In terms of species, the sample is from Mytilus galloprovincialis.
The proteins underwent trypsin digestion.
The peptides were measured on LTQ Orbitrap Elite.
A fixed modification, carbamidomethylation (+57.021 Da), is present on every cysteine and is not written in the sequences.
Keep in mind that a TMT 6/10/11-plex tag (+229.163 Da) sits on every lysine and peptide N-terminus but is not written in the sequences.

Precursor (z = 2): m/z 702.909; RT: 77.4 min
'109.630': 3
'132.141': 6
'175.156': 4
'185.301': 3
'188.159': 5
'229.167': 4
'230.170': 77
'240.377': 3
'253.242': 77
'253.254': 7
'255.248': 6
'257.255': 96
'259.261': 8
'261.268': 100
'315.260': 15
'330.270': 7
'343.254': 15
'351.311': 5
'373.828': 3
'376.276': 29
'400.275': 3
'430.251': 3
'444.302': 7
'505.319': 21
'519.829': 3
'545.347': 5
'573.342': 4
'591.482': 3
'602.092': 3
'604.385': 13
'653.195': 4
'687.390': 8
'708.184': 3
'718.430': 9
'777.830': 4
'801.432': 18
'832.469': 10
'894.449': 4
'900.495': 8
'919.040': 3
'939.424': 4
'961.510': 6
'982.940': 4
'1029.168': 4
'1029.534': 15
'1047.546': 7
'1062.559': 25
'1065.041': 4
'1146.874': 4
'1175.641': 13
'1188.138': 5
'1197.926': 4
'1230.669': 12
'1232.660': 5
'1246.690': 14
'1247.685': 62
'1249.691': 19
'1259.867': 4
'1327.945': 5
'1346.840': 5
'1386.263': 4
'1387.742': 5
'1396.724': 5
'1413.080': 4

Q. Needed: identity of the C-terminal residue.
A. It is lysine (K).

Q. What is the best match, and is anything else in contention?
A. LTENNVEK 99%

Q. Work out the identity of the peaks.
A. 376.276: y1 | 505.319: y2 | 604.385: y3 | 718.430: y4 | 832.469: y5 | 961.510: y6 | 1062.559: y7 | 343.254: b1 | 444.302: b2 | 573.342: b3 | 687.390: b4 | 801.432: b5 | 900.495: b6 | 1029.534: b7 | 315.260: a1 | 545.347: a3 | 230.170: intact tag

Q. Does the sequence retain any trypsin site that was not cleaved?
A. Count: 0.

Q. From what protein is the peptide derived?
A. Mitochondria-eating protein (MGAL_10B062570, A0A8B6BF25), residues 464 to 471.